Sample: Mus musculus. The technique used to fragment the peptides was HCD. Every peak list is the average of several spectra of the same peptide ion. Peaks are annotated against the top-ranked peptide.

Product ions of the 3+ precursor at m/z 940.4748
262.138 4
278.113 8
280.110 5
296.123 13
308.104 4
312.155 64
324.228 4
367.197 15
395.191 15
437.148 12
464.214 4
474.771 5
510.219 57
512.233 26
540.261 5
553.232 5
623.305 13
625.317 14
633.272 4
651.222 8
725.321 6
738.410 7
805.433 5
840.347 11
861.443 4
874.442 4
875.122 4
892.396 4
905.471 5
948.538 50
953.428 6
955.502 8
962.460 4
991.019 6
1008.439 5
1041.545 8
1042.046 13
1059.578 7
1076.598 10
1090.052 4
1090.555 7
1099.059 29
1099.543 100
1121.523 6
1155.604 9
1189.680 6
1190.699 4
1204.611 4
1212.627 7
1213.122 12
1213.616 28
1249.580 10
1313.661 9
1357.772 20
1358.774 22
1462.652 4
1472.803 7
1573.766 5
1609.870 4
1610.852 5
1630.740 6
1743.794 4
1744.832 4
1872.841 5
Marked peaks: 262.138: y2 +DK | 512.233: y4 +SY | 625.317: y5 +I | 738.410: y6 +L | 948.538: y8 +PL | 474.771: y8++ | 1076.598: y9 +Q | 1189.680: y10 +L | 1357.772: y12 +PA | 1472.803: y13 +D | 1609.870: y14 +H | 805.433: y14++ | 955.502: y17++ +TAQ | 991.019: y18++ +A | 1099.059: y20++ +DT | 1155.604: y21++ +I | 1213.122: y22++ +D | 874.442: y24+++ +PV | 296.123: b3 +Q[Gln->pyro-Glu]SP | 395.191: b4 +V | 510.219: b5 +D | 623.305: b6 +I | 1462.652: b14 | 1630.740: b16 +PA | 1743.794: b17 +L | 1059.578: y9-NH3 | 1090.052: y20-H2O++ | 1090.555: y20-NH3++ | 1204.611: y22-NH3++ | 278.113: b3-H2O | 892.396: b9-H2O | 367.197: a4 | 312.155: int. PVD | 324.228: int. PLL | 540.261: int. PVDID | 1190.699: y10 M+1 | 1213.616: y22++ M+1 | 1358.774: y12 M+1 | 1610.852: y14 M+1
Sequence: Q[Gln->pyro-Glu]SPVDIDTATAQHDPALQPLLISYDK, confident
Modifications: cyclisation to pyroglutamate on Q1; Theoretical neutral mass: 2818.4025 Da; Protein: Carbonic anhydrase 2 (Ca2, P00920); Position in protein: 28-53; Protein's organism: Mus musculus; Stretches of unproven order: Q1-S2, D7-T8, T10-Q12, P15-A16, P19-L20, S23-Y24, D25-K26